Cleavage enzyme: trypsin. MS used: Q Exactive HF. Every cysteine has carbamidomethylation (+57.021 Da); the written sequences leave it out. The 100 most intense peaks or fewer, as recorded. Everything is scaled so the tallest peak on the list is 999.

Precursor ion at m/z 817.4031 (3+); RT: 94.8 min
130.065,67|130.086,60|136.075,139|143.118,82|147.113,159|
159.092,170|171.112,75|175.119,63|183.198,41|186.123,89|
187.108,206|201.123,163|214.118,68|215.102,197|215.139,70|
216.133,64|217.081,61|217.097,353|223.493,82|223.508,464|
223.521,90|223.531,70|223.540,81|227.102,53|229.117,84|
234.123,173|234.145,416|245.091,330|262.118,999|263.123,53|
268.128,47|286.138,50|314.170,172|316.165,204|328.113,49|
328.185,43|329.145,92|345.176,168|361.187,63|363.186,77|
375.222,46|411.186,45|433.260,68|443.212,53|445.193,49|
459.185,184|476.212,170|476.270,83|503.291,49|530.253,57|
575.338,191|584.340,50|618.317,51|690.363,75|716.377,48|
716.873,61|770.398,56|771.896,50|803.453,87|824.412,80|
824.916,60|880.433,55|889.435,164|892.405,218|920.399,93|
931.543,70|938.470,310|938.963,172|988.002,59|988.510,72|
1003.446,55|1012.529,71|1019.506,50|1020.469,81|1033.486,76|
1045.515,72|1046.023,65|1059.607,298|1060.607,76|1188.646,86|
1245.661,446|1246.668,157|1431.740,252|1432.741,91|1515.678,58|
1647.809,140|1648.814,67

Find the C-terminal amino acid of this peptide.
That is lysine (K).

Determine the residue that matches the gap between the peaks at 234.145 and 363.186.
The match is glutamate (E): gap 129.041, residue mass 129.043.

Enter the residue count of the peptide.
A total of 22 residues.

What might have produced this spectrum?
#1 FNVDVVESEWGEGAKLDVLESK [strong, 90%]

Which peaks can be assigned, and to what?
147.113 is y1 | 234.145 is y2 | 363.186 is y3 | 476.270 is y4 | 575.338 is y5 | 690.363 is y6 | 803.453 is y7 | 931.543 is y8 | 1059.607 is y10 | 1188.646 is y11 | 1245.661 is y12 | 1431.740 is y13 | 716.377 is y13^2 | 1647.809 is y15 | 824.412 is y15^2 | 938.470 is y17^2 | 988.002 is y18^2 | 1045.515 is y19^2 | 262.118 is b2 | 361.187 is b3 | 476.212 is b4 | 130.086 is y1-NH3 | 216.133 is y2-H2O | 345.176 is y3-H2O | 771.896 is y14-H2O^2 | 245.091 is b2-NH3 | 459.185 is b4-NH3 | 234.123 is a2 | 186.123 is int(NV-CO) | 187.108 is int(VD-CO) | 201.123 is int(VE-CO) | 214.118 is int(NV) | 215.102 is int(VD) | 217.081 is int(ES) | 229.117 is int(VE) | 314.170 is int(VDV) | 328.185 is int(VVE) | 329.145 is int(NVD) | 443.212 is int(DVVE) | 445.193 is int(VESE) | 159.092 is imm W | 263.123 is b2 M+1 | 716.873 is y13^2 M+1 | 824.916 is y15^2 M+1 | 988.510 is y18^2 M+1 | 1046.023 is y19^2 M+1 | 1060.607 is y10 M+1 | 1246.668 is y12 M+1 | 1432.741 is y13 M+1 | 1648.814 is y15 M+1

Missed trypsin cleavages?
1 missed: after K15.